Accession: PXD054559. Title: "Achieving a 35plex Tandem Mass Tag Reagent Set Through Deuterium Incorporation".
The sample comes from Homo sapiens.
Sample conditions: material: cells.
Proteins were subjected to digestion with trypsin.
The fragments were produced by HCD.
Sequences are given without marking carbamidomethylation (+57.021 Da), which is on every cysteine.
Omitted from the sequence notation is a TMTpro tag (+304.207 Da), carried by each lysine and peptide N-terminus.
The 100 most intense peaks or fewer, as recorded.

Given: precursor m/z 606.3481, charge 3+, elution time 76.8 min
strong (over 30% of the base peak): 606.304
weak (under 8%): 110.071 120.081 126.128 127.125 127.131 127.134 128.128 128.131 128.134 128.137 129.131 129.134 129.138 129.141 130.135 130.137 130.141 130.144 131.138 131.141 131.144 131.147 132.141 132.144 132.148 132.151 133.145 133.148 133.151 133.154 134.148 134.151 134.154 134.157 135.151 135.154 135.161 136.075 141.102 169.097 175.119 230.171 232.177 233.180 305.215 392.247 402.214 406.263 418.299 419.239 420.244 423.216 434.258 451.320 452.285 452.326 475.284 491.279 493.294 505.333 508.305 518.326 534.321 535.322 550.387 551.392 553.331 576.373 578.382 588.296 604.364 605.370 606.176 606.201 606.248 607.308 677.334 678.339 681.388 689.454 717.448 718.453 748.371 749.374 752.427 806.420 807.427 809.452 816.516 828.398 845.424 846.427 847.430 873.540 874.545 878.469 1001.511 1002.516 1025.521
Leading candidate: DALLVGVPAGSNPFR
Conf.: 0.99
Modified residues: only the fixed ones | Theoretical neutral mass: 1816.0168 Da | Error: +3.1 ppm | Explained intensity: 57% | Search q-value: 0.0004 | Source protein: Guanine nucleotide-binding protein G(I)/G(S)/G(O) subunit gamma-10 (GNG10, P50151) | Location: 46-60 | Measured neutral mass: 1816.022 Da
Ion assignments: 175.119 y1, 419.239 y3, 677.334 y6, 748.371 y7, 845.424 y8, 423.216 y8(2+), 1001.511 y10, 420.244 b1, 491.279 b2, 604.364 b3, 717.448 b4, 816.516 b5, 873.540 b6, 402.214 y3-NH3, 828.398 y8-NH3, 392.247 a1, 576.373 a3, 689.454 a4, 120.081 Imm-F, 305.215 tag ion, 126.128 tag reporter, 127.125 tag reporter, 127.131 tag reporter, 127.134 tag reporter, 128.128 tag reporter, 128.131 tag reporter, 128.134 tag reporter, 128.137 tag reporter, 129.131 tag reporter, 129.134 tag reporter, 129.138 tag reporter, 129.141 tag reporter, 130.135 tag reporter, 130.137 tag reporter, 130.141 tag reporter, 130.144 tag reporter, 131.138 tag reporter, 131.141 tag reporter, 131.144 tag reporter, 131.147 tag reporter, 132.141 tag reporter, 132.144 tag reporter, 132.148 tag reporter, 132.151 tag reporter, 133.145 tag reporter, 133.148 tag reporter, 133.151 tag reporter, 133.154 tag reporter, 134.148 tag reporter, 134.151 tag reporter, 134.154 tag reporter, 134.157 tag reporter, 135.151 tag reporter, 135.154 tag reporter, 135.161 tag reporter, 605.370 b3 13C, 678.339 y6 13C, 718.453 b4 13C, 749.374 y7 13C, 846.427 y8 13C, 847.430 y8 13C2, 874.545 b6 13C, 1002.516 y10 13C